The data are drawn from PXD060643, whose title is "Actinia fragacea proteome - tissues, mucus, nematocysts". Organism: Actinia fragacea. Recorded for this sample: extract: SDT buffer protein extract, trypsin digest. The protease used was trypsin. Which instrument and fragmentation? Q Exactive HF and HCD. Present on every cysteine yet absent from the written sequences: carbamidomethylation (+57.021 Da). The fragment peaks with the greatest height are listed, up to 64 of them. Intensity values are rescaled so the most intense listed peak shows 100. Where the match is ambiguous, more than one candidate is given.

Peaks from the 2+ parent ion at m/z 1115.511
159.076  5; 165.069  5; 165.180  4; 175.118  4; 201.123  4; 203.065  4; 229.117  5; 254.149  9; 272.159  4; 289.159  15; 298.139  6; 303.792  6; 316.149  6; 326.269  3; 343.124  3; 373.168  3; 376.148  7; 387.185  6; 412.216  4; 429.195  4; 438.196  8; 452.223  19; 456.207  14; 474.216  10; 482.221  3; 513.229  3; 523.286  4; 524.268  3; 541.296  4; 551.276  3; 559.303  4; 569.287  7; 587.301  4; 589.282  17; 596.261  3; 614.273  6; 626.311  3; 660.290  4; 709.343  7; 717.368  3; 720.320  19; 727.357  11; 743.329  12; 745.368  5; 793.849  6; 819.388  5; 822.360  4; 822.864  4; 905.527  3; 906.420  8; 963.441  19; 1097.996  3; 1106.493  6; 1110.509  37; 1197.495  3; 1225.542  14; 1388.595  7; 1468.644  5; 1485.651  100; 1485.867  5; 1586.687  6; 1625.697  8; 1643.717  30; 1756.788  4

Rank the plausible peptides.
GTIDSLGTPYDFGSVMHYGGR (99%)

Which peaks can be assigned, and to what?
y1+ = 175.118; y3+ = 289.159; y4+ = 452.223; y5+ = 589.282; y6+ = 720.320; y7+ = 819.388; y8+ = 906.420; y9+ = 963.441; y10+ = 1110.509; y11+ = 1225.542; y12+ = 1388.595; y13+ = 1485.651; y13++ = 743.329; y14+ = 1586.687; y14++ = 793.849; y15+ = 1643.717; y15++ = 822.360; y16+ = 1756.788; b2+ = 159.076; b3+ = 272.159; b4+ = 387.185; b5+ = 474.216; b6+ = 587.301; b8+ = 745.368; y15-H2O+ = 1625.697; b3-H2O+ = 254.149; b5-H2O+ = 456.207; b6-H2O+ = 569.287; b7-H2O+ = 626.311; b8-H2O+ = 727.357; a6+ = 559.303; int SL = 201.123; int DS = 203.065; int ID = 229.117; int IDS-H2O = 298.139; int IDS = 316.149; int DSLG = 373.168; int PYD = 376.148; y15++ 13C = 822.864

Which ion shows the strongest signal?
The signal at m/z 1485.651 corresponds to y13+, namely the last 13 residues (PYDFGSVMHYGGR), charge 1+.

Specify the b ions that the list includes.
b2, b3, b4, b5, b6 and b8.